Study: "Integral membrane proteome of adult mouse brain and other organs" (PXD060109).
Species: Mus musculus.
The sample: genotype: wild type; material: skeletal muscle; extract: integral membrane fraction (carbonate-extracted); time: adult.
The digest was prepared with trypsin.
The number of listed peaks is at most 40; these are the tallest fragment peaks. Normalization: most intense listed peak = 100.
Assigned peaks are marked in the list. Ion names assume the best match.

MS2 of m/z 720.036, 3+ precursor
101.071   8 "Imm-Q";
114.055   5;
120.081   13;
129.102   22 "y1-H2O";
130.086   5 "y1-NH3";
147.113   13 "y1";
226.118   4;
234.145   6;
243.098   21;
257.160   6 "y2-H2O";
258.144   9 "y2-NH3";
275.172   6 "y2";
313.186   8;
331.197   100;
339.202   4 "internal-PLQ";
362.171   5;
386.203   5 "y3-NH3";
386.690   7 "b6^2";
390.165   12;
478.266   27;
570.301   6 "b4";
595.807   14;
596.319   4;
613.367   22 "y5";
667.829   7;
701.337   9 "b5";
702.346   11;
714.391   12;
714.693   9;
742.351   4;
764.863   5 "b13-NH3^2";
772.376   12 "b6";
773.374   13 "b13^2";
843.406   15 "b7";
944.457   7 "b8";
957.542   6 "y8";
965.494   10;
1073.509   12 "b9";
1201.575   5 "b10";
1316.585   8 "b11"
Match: [+57.0215]-IRDQMAATEQDKTPLQQK 55% / IRD[+57.0215]QMAATEQDKTPLQQK 15%
These differ only in where the modification sits.
Measured neutral mass: 2157.086 Da